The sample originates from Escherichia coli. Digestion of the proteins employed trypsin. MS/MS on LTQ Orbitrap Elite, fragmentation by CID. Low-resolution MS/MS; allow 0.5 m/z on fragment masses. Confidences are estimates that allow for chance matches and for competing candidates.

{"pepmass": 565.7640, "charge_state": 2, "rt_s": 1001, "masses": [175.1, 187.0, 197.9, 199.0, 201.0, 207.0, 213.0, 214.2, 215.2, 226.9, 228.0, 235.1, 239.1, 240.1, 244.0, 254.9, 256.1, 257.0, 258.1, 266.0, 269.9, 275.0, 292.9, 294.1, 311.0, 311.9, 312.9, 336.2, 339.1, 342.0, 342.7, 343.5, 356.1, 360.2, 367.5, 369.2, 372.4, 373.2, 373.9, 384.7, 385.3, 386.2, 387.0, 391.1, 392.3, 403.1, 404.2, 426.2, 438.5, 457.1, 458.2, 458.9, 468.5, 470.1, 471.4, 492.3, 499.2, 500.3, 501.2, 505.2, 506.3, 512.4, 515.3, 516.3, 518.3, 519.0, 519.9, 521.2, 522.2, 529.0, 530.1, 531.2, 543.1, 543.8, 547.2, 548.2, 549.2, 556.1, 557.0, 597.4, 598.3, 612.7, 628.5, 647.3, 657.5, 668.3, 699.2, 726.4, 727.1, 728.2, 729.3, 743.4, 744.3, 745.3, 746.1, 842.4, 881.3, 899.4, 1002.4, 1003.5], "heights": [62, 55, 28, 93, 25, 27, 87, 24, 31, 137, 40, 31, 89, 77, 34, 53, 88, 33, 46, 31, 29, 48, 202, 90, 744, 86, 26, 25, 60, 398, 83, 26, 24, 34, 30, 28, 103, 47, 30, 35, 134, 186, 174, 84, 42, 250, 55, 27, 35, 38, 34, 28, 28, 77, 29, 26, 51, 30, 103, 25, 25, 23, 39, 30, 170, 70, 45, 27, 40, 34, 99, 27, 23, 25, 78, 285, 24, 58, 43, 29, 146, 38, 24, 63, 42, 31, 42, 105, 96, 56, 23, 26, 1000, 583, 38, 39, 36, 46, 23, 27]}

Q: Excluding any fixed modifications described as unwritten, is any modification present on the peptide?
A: Yes, it bears cyclisation to pyroglutamate on the N-terminus.

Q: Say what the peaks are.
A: y2 +KK 275.0, y3 +Q 403.1, y4 +D 518.3, y5 +E 647.3, y6 +P 744.3, b3 +(-17.03)-QGS 256.1, y3-H2O 385.3, y3-NH3 386.2, y9-NH3 1002.4, b3-NH3 239.1, y4-NH3 or y9-H2O^2+ 501.2, y3 iso1 404.2, y6 iso1 745.3

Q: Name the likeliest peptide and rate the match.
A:
* (-17.03)-QGSMPEDQKK - firm

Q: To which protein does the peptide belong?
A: Periplasmic chaperone PpiD (ppiD, P0ADY1), residues 577 to 586.

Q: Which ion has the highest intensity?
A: For m/z 744.3, the assignment is y6: the last 6 residues (PEDQKK), charge 1+.

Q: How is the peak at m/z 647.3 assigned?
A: m/z 647.3 represents y5, namely the last 5 residues (EDQKK), charge 1+.

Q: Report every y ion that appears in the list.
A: y2, y3, y4, y5 and y6.